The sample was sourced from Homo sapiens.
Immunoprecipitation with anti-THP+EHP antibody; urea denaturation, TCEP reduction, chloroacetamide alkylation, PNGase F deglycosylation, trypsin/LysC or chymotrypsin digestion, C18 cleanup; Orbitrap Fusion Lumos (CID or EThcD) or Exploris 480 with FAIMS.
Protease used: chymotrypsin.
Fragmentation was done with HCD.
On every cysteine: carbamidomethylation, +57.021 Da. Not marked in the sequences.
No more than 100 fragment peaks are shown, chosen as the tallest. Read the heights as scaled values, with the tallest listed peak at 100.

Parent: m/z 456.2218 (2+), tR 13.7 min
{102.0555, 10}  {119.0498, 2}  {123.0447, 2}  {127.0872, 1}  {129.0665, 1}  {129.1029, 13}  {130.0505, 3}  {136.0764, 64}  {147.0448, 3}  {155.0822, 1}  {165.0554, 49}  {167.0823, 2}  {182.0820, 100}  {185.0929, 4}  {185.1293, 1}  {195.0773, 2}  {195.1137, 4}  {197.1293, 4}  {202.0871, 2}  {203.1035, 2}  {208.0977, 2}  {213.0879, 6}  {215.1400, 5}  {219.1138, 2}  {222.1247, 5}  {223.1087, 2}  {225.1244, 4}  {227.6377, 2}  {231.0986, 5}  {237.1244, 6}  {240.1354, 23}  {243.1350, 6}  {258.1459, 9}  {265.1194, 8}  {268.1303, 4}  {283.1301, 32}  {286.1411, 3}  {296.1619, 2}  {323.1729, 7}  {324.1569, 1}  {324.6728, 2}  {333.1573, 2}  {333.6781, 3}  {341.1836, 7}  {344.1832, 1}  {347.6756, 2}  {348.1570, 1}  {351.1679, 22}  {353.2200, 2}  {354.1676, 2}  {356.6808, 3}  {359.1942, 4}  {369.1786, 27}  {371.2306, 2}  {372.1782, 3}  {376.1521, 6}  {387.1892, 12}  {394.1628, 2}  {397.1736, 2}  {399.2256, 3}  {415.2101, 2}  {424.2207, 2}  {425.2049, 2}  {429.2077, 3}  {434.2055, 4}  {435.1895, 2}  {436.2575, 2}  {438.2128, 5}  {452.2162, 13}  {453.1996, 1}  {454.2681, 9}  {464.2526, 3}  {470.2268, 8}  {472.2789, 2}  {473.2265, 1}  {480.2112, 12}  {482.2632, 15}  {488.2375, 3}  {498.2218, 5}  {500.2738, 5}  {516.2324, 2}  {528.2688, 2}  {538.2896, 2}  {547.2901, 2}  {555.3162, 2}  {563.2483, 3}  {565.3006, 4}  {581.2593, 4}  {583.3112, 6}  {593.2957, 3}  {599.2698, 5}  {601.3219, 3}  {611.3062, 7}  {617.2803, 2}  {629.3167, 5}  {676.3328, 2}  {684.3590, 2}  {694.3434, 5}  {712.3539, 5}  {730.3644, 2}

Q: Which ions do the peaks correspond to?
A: 182.0820 y1 +Y, 283.1301 y2 +T, 258.1459 b2 +EK, 387.1892 b3 +E, 500.2738 b4 +I, 629.3167 b5 +E, 730.3644 b6 +T, 265.1194 y2-H2O, 394.1628 y3-H2O, 240.1354 b2-H2O, 369.1786 b3-H2O, 482.2632 b4-H2O, 611.3062 b5-H2O, 712.3539 b6-H2O, 356.6808 b6-H2O(2+), 102.0555 a1, 359.1942 a3, 472.2789 a4, 601.3219 a5, 203.1035 internal ET-CO, 213.0879 internal ET-H2O, 215.1400 internal EI-CO, 225.1244 internal EI-H2O, 231.0986 internal ET, 243.1350 internal EI, 344.1832 internal IET, 353.2200 internal KEI-H2O, 354.1676 internal EIE-H2O, 371.2306 internal KEI, 372.1782 internal EIE, 473.2265 internal EIET, 136.0764 imm(Y)

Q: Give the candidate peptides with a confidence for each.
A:
* EKEIETY [near certain, 99%]